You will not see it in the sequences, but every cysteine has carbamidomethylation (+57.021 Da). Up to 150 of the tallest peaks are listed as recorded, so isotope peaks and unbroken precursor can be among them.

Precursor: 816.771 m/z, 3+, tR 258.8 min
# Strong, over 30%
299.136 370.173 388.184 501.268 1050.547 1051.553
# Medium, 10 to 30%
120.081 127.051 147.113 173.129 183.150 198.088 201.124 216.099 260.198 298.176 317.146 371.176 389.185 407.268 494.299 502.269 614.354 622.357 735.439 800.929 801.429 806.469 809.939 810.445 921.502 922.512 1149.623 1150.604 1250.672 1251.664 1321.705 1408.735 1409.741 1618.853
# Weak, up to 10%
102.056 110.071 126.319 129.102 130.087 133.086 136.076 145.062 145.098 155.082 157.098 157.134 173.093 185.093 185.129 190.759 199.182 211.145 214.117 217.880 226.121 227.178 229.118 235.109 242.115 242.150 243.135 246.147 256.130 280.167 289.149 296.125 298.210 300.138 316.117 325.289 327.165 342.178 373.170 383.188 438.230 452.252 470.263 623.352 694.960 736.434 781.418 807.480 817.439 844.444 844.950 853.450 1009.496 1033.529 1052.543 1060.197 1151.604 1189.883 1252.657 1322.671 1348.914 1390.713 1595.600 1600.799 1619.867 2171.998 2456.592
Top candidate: [Carbamyl]-TATALLESPLSATVEDALQSFLK, confident, 99%
Formula: C108H178N26O38 | Theoretical neutral mass: 2447.2795 Da | Bonds covered: 21 of 22 | From protein: Regulator of microtubule dynamics protein 3 (RMDN3, Q96TC7) | Position in protein: 386-408 | Taxon: Homo sapiens | Stretches of unproven order: P9-L10
Fragment annotation: 370.17 b(4)-H2O; 388.18 b(4); 299.14 b(3)-H2O; 501.27 b(5); 1050.55 y(9); 1051.55 y(9) iso1; 317.15 b(3); 198.09 b(2)-H2O; 1250.67 y(11); 1251.66 y(11) iso1; 921.50 y(8); 809.94 y(15)^2; 494.30 y(4); 1321.71 y(12); 806.47 y(7); 1149.62 y(10); 120.08 Imm-F; 622.36 y(5); 1408.74 y(13); 371.18 b(4)-H2O iso1; 614.35 b(6); 810.45 y(15)^2 iso1; 1409.74 y(13) iso1; 201.12 int. LS; 502.27 b(5) iso1; 298.18 int. SPL; 147.11 y(1); 183.15 int. PL-CO; 216.10 b(2); 173.13 int. LS-CO; 922.51 y(8) iso1; 1618.85 y(15); 260.20 y(2); 735.44 y(6); 389.19 b(4) iso1; 407.27 y(3); 801.43 y(15)-NH3^2; 800.93 y(15)-H2O^2; 129.10 y(1)-H2O; 173.09 int. AT; 853.45 y(16)^2; 145.06 b(1); 300.14 b(3)-H2O iso1; 145.10 int. AT-CO; 243.14 int. LE; 130.09 y(1)-NH3; 211.15 int. PL; 280.17 int. SPL-H2O; 227.18 int. LL; 199.18 int. LL-CO; 1619.87 y(15) iso1; 1390.71 y(13)-H2O; 185.13 int. AL; 844.44 y(16)-H2O^2; 844.95 y(16)-H2O^2 iso1; 289.15 a(3); 807.48 y(7) iso1; 229.12 int. VE; 235.11 int. SF; 155.08 int. AT-H2O; 102.06 Imm-E; 157.10 int. SP-CO; 1033.53 y(9)-NH3; 316.12 int. EDA; 157.13 int. AL-CO; 452.25 y(8)-H2O^2; 470.26 int. PLSAT; 242.15 int. LQ; 185.09 int. SP

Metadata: The sample is from Homo sapiens. Peptides were produced with trypsin as the protease. Ions fragmented via HCD.